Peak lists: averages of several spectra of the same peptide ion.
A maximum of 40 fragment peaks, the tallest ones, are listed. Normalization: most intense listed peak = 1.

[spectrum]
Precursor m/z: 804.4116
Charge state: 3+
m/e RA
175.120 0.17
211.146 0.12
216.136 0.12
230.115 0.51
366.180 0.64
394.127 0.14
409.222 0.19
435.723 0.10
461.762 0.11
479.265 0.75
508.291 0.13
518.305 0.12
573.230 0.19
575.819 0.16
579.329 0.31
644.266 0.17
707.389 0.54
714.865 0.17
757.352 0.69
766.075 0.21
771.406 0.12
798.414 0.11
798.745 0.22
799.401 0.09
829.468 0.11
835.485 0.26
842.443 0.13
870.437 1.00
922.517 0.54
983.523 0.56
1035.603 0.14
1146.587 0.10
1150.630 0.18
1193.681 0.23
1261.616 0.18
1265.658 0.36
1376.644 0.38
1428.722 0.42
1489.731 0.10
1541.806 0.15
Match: DRGEDALIIYDDLSKQAVAYR
Posterior probability: 0.99
Elemental formula: C105H167N29O36
Calculated monoisotopic mass: 2410.2129 Da
Cleavages seen: 16 of 20
Protein match: ATP synthase subunit alpha (atpA, P0ABB0)
Position in protein: 251-271
What each peak is: 175.120 y(1), 409.222 y(3), 508.291 y(4), 579.329 y(5), 707.389 y(6), 835.485 y(7), 922.517 y(8), 461.762 y(8)++, 1035.603 y(9), 518.305 y(9)++, 1150.630 y(10), 575.819 y(10)++, 1265.658 y(11), 1428.722 y(12), 714.865 y(12)++, 1541.806 y(13), 771.406 y(13)++, 766.075 y(20)+++, 573.230 b(5), 644.266 b(6), 757.352 b(7), 870.437 b(8), 435.723 b(8)++, 983.523 b(9), 1146.587 b(10), 1261.616 b(11), 1376.644 b(12), 1489.731 b(13), 842.443 a(8), 798.414 p-H2O+++, 798.745 p-NH3+++, 216.136 internal SK, 394.127 internal YDD

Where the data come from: Source species: Escherichia coli. The experiment used HCD for fragmentation.